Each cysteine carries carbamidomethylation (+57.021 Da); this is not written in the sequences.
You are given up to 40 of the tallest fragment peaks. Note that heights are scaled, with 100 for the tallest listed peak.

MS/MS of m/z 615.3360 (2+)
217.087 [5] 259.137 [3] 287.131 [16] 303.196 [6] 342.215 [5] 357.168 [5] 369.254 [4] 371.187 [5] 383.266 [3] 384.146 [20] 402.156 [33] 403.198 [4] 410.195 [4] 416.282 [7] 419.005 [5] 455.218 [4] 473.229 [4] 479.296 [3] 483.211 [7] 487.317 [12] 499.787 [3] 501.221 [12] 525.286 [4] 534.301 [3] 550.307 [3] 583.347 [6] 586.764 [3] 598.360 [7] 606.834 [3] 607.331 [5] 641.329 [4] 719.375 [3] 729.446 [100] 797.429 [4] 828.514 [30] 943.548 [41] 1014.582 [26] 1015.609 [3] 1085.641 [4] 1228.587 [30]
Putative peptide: SGAADVLEALGVK
Confidence: near certain
Mods: none; Calculated mass: 1228.6663 Da; Precursor error: -7.2 ppm; Matched intensity: 77%; Bonds covered: 8 of 12; Neutral mass: 1228.657 Da; Order not shown by the fragments: S1-G2, L7-E8, G11-K13
Assigned peaks: y3 = 303.196, y4 = 416.282, y5 = 487.317, y7 = 729.446, y8 = 828.514, y9 = 943.548, y10 = 1014.582, y11 = 1085.641, b4 = 287.131, b5 = 402.156, b6 = 501.221, y6-H2O = 598.360, y11-H2O++ = 534.301, b5-H2O = 384.146, b6-H2O = 483.211, a4 = 259.137, a6 = 473.229, parent-NH3++ = 606.834, internal EALG = 371.187, parent-NH3++ 13C = 607.331

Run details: Peptides were produced with trypsin as the protease.